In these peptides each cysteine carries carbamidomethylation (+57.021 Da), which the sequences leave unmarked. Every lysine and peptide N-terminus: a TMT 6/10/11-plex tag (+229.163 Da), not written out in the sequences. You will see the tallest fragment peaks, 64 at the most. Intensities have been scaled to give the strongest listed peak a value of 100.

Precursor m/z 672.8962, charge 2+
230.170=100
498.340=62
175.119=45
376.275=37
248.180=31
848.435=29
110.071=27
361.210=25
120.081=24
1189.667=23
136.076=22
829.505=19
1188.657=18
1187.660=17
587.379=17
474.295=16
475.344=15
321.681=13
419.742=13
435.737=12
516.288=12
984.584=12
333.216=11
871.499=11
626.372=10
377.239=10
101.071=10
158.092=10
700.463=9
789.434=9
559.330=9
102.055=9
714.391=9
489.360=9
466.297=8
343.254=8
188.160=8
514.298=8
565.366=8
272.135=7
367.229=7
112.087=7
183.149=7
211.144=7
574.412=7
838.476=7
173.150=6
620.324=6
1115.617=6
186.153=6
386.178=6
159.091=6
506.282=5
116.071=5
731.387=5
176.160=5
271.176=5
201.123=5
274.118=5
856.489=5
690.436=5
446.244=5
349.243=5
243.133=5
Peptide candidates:
  MILLEINNR (prob. 99%)
Modified residues: only the fixed ones; Precursor error: -1.4 ppm; Bonds covered: 6 of 8; Protein match: Actin related protein 2/3 complex, subunit 2 (ARPC2, A0A669C0Z2); Protein's organism: Oreochromis niloticus; Observed mass: 1343.778 Da; Order taken from the database: I6-N8
Peak annotations:
175.119,y1
516.288,y4
871.499,y7
984.584,y8
361.210,b1
474.295,b2
587.379,b3
700.463,b4
829.505,b5
158.092,y1-NH3
272.135,y2-NH3
386.178,y3-NH3
333.216,a1
102.055,E immonium
112.087,R-NH3 immonium
230.170,cleaved tag

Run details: Sample: Oreochromis niloticus niloticus. The sample: fraction: 10. The proteins had been digested by trypsin. Instrument: Q Exactive (fragmentation by HCD).